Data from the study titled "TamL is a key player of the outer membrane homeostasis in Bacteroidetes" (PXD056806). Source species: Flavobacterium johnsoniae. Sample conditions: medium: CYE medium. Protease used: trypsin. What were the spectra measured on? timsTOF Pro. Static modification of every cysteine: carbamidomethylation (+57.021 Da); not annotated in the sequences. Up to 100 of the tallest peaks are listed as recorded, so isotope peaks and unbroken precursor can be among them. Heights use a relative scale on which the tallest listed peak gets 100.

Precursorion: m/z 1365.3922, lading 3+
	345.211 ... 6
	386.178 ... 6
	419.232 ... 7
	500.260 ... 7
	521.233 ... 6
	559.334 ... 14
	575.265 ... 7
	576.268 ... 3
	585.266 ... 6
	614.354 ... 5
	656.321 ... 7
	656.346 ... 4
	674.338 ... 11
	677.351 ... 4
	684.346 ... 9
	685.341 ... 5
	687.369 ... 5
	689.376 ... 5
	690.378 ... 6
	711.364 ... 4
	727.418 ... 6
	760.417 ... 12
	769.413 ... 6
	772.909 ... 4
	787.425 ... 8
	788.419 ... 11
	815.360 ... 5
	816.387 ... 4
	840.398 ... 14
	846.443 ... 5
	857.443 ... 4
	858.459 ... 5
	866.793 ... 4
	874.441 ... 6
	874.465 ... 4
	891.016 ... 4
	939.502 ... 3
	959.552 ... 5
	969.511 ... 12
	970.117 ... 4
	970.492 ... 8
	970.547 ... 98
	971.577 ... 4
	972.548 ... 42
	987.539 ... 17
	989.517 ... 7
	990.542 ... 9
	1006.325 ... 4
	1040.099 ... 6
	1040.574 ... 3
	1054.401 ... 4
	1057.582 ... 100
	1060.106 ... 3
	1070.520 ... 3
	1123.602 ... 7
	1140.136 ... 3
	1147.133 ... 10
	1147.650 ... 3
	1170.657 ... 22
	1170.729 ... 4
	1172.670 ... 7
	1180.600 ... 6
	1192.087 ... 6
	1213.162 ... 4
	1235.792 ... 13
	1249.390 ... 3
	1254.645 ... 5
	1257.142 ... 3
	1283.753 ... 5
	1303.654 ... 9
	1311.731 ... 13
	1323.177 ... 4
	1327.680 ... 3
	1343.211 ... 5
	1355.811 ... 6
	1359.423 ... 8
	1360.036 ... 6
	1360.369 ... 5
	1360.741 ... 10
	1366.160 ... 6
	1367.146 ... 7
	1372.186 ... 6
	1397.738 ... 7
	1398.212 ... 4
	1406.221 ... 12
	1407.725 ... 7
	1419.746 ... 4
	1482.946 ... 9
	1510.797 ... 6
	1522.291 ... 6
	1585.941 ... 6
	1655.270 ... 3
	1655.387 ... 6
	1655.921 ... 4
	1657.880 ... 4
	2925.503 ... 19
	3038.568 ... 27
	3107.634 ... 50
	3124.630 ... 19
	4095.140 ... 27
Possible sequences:
  TTDVTGVISLPAGVEMVMPGDNLTIEVALLSPIAMNVGLR, probable
Theoretical neutral mass: 4093.1513 Da | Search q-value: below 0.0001 | Protein match: Elongation factor Tu (tuf, A5FIJ9) | Protein positions: 336-375 | Organism: Flavobacterium johnsoniae | Order not fixed by the main ion series: T1-G6, P11-V14, E15-M18, P19-E26, V27-A28, P32-I33, M35-R40
Fragment annotation: 575.265 (b(6)+); 576.268 (b(6)+ M+1); 585.266 (int. PAGVEM); 656.321 (b(7)-H2O+); 674.338 (b(7)+); 689.376 (y(6)+); 727.418 (y(14)++); 760.417 (y(7)+); 769.413 (b(8)-H2O+); 787.425 (b(8)+); 874.441 (b(9)+); 969.511 (b(10)-H2O+); 970.547 (y(9)+); 987.539 (b(10)+); 1040.574 (y(10)-NH3+); 1057.582 (y(10)+); 1147.133 (y(22)++); 1170.657 (y(11)+); 1283.753 (y(12)+); 1311.731 (b(14)+); 3107.634 (y(30)+); 3124.630 (b(31)+)